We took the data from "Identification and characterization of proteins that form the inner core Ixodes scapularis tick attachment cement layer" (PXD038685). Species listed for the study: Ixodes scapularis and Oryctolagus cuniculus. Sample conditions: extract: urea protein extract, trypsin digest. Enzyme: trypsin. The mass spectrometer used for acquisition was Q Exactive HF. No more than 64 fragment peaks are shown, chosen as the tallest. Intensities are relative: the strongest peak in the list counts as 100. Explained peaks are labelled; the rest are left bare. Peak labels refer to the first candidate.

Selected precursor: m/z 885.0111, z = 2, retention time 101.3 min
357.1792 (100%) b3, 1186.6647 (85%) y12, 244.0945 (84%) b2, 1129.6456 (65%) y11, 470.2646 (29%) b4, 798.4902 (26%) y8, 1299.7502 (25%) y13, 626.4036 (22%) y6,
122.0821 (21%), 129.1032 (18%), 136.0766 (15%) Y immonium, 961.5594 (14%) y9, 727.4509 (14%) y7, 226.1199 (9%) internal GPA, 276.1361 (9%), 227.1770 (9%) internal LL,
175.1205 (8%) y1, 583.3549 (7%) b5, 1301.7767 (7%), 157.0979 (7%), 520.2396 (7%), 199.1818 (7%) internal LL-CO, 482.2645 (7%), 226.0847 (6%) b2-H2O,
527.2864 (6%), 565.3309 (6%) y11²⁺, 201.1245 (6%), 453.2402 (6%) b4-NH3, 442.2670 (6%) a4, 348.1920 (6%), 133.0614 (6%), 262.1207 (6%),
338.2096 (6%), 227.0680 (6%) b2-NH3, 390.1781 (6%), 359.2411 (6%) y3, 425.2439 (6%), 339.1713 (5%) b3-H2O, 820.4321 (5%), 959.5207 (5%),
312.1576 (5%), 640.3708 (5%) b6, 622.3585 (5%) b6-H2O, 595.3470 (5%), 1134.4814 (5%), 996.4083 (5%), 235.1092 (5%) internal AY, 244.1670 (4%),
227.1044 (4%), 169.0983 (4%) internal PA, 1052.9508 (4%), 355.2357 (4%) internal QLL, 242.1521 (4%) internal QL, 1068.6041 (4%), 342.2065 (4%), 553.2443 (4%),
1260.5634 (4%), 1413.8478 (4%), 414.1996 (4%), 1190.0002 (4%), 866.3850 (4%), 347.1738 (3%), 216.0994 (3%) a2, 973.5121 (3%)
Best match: DQLLLGPAYATPAVLAR
How sure: very strong
PTMs: none | Elemental formula: C81H133N21O23 | Monoisotopic mass: 1767.9883 Da | Share of listed intensity explained: 74% | Bonds covered: 11 of 16 | Residues whose order the peaks leave open: D1-Q2, P7-A8, P12-V14, L15-A16